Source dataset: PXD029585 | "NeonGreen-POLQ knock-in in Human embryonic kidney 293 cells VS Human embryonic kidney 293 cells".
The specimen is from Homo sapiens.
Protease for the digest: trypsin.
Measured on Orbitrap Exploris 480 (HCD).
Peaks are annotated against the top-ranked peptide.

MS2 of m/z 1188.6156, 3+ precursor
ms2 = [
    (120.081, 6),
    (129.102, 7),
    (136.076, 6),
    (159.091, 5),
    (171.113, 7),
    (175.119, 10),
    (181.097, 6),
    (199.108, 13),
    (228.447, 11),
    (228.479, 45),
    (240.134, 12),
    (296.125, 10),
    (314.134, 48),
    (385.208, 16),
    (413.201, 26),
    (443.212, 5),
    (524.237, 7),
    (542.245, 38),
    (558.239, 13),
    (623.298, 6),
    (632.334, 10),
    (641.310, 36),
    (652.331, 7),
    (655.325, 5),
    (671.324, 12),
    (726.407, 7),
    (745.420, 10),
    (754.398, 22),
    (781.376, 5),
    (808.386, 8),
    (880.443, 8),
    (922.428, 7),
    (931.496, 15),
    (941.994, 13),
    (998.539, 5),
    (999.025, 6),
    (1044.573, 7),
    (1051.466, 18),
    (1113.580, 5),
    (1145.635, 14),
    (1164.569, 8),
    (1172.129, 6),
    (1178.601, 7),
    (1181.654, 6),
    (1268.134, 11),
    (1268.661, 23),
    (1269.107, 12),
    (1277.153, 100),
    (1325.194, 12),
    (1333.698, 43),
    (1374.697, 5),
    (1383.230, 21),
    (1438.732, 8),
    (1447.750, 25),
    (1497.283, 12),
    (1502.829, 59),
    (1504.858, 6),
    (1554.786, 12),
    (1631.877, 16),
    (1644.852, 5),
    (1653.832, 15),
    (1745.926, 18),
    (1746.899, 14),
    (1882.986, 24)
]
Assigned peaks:
- 1277.153: y21++
- 1502.829: y12
- 314.134: int PTD
- 1333.698: y22++
- 542.245: int PTDVE
- 641.310: int PTDVEV
- 413.201: int PTDV
- 1447.750: y24++
- 1882.986: y15
- 1383.230: y23++
- 1745.926: y14
- 1631.877: y13
- 1653.832: y28++
- 931.496: y7
- 1145.635: y9
- 558.239: int PTETE
- 199.108: int PT
- 941.994: y15++
- 1325.194: y22-NH3++
- 1497.283: y25++
- 671.324: int PTETEI
- 240.134: b3-H2O
- 1554.786: y26++
- 1268.134: y21-H2O++
- 296.125: int PTD-H2O
- 745.420: y6
- 175.119: y1
- 632.334: y5
- 880.443: b9-H2O
- 1438.732: y24-H2O++
- 171.113: int PT-CO
- 652.331: b7-H2O
- 1044.573: y8
- 120.081: immonium F
- 181.097: int PT-H2O
- 1113.580: y18++
- 159.091: immonium W
- 1374.697: y23-NH3++
- 443.212: int DVEV
- 781.376: b8-H2O
- 998.539: y16++
- 1644.852: y28-H2O++
Candidates, best first:
  GSIPTDVEVLPTETEIHNEPFLTLWLTQVER (confidence 0.99)
Calculated monoisotopic mass: 3562.8195 Da
Mass error: +1.5 ppm
Intensity explained: 74%
Taxon: Homo sapiens